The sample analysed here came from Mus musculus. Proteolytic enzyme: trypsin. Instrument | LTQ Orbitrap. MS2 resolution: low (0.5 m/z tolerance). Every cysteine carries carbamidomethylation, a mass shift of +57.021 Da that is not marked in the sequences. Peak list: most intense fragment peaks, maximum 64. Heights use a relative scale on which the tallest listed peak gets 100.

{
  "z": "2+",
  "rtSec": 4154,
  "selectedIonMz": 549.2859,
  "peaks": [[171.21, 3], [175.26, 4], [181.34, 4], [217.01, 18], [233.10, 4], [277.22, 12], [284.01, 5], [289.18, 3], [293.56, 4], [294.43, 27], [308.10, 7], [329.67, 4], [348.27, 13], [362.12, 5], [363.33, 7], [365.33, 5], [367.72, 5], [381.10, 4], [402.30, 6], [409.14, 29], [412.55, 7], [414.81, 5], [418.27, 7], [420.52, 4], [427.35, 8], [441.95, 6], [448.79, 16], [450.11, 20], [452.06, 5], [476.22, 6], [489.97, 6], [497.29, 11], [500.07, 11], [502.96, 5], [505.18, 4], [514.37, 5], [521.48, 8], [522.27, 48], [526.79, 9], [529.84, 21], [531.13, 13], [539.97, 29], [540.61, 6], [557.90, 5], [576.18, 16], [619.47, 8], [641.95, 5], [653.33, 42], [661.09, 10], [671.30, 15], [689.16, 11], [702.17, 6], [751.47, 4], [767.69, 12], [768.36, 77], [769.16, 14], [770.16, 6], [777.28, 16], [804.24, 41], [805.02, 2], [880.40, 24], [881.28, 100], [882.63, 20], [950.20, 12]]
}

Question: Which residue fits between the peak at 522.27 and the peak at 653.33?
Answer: The residue mass of methionine (M) is 131.04, which matches the gap of 131.06.

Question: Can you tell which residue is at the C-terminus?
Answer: Arginine, written R.

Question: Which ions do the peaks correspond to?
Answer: 409.14 y3 +DIR[Label:13C(6)], 522.27 y4 +L, 653.33 y5 +M, 768.36 y6 +D, 881.28 y7 +L, 217.01 b2 +SE, 576.18 b5 +LDM, 689.16 b6 +L, 804.24 b7 +D, 277.22 y2-NH3, 671.30 b6-H2O, 769.16 y6 iso1

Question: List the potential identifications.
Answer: SELDMLDIR[Label:13C(6)], probability 99%

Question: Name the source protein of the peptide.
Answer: Annexin A6 (Anxa6, P14824), residues 282 to 290; number of other genes with the same peptide: 1.

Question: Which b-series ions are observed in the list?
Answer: b2, b5, b6 and b7.